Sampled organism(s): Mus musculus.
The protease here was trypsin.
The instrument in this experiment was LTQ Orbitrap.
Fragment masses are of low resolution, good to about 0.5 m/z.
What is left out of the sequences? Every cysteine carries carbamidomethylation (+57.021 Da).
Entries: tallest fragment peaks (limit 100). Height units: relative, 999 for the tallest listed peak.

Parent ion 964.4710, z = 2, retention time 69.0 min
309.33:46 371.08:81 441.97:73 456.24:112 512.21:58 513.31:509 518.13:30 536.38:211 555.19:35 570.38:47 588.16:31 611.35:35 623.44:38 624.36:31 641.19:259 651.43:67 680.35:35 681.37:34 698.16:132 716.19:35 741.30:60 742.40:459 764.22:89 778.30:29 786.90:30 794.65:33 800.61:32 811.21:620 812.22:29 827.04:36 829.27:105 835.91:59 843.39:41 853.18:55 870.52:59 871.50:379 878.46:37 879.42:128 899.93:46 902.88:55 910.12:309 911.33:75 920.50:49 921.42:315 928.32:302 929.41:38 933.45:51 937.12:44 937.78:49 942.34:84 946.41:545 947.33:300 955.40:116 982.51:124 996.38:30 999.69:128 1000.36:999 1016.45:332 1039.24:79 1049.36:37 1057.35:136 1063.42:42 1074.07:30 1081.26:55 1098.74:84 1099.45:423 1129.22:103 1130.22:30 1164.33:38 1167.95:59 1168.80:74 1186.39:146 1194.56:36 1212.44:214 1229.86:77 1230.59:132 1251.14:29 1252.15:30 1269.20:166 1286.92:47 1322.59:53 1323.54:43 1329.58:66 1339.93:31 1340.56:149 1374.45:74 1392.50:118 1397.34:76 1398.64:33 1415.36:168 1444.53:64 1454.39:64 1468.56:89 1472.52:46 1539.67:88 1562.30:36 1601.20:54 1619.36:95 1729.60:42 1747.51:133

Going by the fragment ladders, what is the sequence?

From precursor m/z 964.4710 and charge 2+, the neutral mass comes to 1926.927 Da.

y ladder (C-terminus first), start = water + proton (19.018):
y? 456.24: +437.22 = unidentified residues
y? 513.31: +57.07 = G
y? 641.19: +127.88 = K/Q
y? 742.40: +101.21 = T
y? 871.50: +129.10 = E
y? 1000.36: +128.86 = E
y? 1099.45: +99.09 = V
y? 1212.44: +112.99 = L/I
y? 1340.56: +128.12 = K/Q
y? 1468.56: +128.00 = K/Q
y? 1539.67: +71.11 = A
Beyond the last y ion, up to the whole peptide (MH+): 388.26 = unidentified residues

b ions: N-terminus first, starting mass one proton (1.007):
b? 588.16: +587.15 = unidentified residues
b? 716.19: +128.03 = K/Q
b? 829.27: +113.08 = L/I
b? 928.32: +99.05 = V
b? 1057.35: +129.03 = E
b? 1186.39: +129.04 = E
b? 1472.52: +286.13 = unidentified residues
From the final b ion to the full peptide (MH+, water subtracted): 437.40 = unidentified residues

Putting the steps together: <388.26>A(K/Q)(K/Q)LVEET(K/Q)G<437.22>. This is not a full sequence. Mass does not tell L from I, so L stands for either.

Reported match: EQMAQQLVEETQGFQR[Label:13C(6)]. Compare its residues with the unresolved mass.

- EQM: calculated 388.142, observed 388.26
- FQR[Label:13C(6)]: calculated 437.248, observed 437.22
The peptide's calculated mass is 1926.920 Da.

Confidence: high
What each peak is: y3 = 456.24 | y4 = 513.31 | y5 = 641.19 | y6 = 742.40 | y7 = 871.50 | y8 = 1000.36 | y9 = 1099.45 | y10 = 1212.44 | y11 = 1340.56 | y12 = 1468.56 | y13 = 1539.67 | y14(2+) = 835.91 | y15(2+) = 899.93 | b5 = 588.16 | b6 = 716.19 | b7 = 829.27 | b8 = 928.32 | b9 = 1057.35 | b10 = 1186.39 | b13 = 1472.52 | y10-18 = 1194.56 | y11-18 = 1322.59 | b3-18 = 371.08 | b4-18 = 441.97 | b6-18 = 698.16 | b7-18 = 811.21 | b15-18 = 1729.60 | a13 = 1444.53 | precursor-18(2+) = 955.40 | b8 13C = 929.41